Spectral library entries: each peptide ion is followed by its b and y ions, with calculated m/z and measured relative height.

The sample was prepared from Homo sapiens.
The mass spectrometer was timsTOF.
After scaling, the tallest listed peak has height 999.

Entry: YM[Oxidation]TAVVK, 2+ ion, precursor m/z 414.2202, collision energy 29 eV
246.1812 834 y2
345.2496 220 y3
416.2867 401 y4
483.1908 999 b4
517.3344 351 y5
664.3698 340 y6

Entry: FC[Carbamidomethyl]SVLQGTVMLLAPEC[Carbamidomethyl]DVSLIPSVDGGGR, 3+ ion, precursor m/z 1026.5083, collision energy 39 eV
346.1833 311 y4
372.6854 395 y8++
395.1384 199 b3
429.2274 361 y9++
461.2103 261 y5
485.7694 448 y10++
494.2068 209 b4
529.2855 336 y11++
560.2787 209 y6
578.8196 261 y12++
607.2908 367 b5
647.3107 352 y7
735.3494 255 b6
744.3635 999 y8
829.3961 458 y16++
857.4476 246 y9
864.9147 868 y17++
893.4186 187 b8
970.5316 103 y10
992.4870 168 b9
1043.5190 180 y20++
1057.5636 143 y11
1123.5275 202 b10
1172.0878 274 y23++
1236.6116 162 b11
1271.6591 168 y13
1349.6956 271 b12
1385.7094 121 y27++
1420.7327 109 b13
1657.7850 100 y16

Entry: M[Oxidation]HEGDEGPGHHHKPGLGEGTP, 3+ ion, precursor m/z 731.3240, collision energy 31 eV
414.1442 862 b3
471.1656 472 b4
600.7280 335 b11++
715.2352 486 b6
733.3049 712 b13++
810.3420 841 b15++
866.8841 643 b16++
889.9139 712 y18++
954.4352 999 y19++

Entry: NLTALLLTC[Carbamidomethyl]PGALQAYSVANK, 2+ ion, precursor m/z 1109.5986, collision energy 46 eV
228.1343 131 b2
261.1557 129 y2
329.1819 247 b3
332.1928 583 y3
400.2191 218 b4
431.2613 252 y4
513.3031 965 b5
518.2933 644 y5
626.3872 534 b6
681.3566 97 y6
739.4713 970 b7
752.3937 365 y7
840.5189 986 b8
880.4523 347 y8
993.5364 289 y9
1000.5496 376 b9
1064.5735 200 y10
1097.6023 223 b10
1121.5950 108 y11
1154.6238 263 b11
1218.6477 999 y12
1225.6609 108 b12
1338.7450 208 b13
1378.6783 497 y13
1466.8036 163 b14
1479.7261 208 y14
1537.8407 242 b15
1592.8101 268 y15

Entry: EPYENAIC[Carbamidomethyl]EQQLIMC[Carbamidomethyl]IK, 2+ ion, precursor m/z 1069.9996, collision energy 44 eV
260.1969 917 y2
390.1660 835 b3
420.2275 764 y3
551.2680 999 y4
664.3521 364 y5
777.4362 588 y6
817.3727 329 b7
1162.5958 494 y9
1322.6266 705 y10

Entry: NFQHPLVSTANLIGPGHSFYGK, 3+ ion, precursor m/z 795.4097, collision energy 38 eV
301.1526 351 y5++
645.3355 406 y12++
680.8541 902 y13++
731.3779 999 y14++
738.3569 605 y6
795.3784 708 y7
795.4254 811 b15++
824.4281 164 y16++
929.4965 466 y18++
1024.5210 563 b9